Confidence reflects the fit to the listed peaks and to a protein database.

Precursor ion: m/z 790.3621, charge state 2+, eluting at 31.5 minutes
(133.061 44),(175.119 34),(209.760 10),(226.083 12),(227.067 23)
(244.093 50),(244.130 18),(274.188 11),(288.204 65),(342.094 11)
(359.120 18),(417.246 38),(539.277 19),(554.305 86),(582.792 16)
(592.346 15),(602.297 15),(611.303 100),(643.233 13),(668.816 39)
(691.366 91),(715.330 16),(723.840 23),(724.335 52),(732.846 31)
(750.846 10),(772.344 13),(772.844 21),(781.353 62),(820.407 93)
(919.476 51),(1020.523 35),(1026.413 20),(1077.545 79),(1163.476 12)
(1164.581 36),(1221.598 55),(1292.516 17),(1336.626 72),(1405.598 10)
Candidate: DQDGSGTVEHHELR (prob. 0.99)
Monoisotopic mass: 1578.7023 Da
Error: +4.7 ppm
Matched intensity: 89%
Cleavages seen: 13 of 13
Species: Homo sapiens
Annotated peaks: y1 (175.12), y2 (288.20), y3 (417.25), y4 (554.31), y5 (691.37), y6 (820.41), y7 (919.48), y8 (1020.52), y9 (1077.55), y9++ (539.28), y10 (1164.58), y10++ (582.79), y11 (1221.60), y11++ (611.30), y12 (1336.63), y12++ (668.82), y13++ (732.85), b2 (244.09), b3 (359.12), b10 (1026.41), b11 (1163.48), b12 (1292.52), b13 (1405.60), y11-H2O++ (602.30), y13-H2O++ (723.84), y13-NH3++ (724.34), b2-H2O (226.08), b2-NH3 (227.07), b3-NH3 (342.09), b7-H2O (643.23), parent-H2O++ (781.35)

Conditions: Organism: Homo sapiens. Conditions of this sample: material: stimulated saliva; extract: LysC and trypsin digest; method: nano-LC C18 reversed phase, Q Exactive HF, top12 DDA HCD. The data were collected using HCD fragmentation.